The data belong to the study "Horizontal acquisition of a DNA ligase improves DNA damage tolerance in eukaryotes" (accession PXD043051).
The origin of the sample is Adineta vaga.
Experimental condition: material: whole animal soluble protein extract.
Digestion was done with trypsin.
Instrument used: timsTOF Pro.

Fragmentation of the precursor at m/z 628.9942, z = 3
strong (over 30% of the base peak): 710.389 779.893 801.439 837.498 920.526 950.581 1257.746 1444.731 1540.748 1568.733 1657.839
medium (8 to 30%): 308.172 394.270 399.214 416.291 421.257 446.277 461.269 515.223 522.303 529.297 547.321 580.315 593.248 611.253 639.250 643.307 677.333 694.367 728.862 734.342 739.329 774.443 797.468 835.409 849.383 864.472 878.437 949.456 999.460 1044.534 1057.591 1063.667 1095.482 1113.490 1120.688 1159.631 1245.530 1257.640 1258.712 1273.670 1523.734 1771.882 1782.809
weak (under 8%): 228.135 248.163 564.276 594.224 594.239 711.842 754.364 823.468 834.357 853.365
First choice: INVNGNDTHPIYTWLK (prob. 0.99)
Theoretical neutral mass: 1883.9530 Da; Intensity explained: 37%; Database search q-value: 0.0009
Peak annotations:
- b2, 228.135
- y3, 446.277
- y8^2, 529.297
- y4, 547.321
- y5, 710.389
- b13-NH3^2, 711.842
- y13^2, 779.893
- y6, 823.468
- y7, 920.526
- y8, 1057.591
- y10, 1273.670
- y12, 1444.731
- y13-H2O, 1540.748
- y14, 1657.839
- y15, 1771.882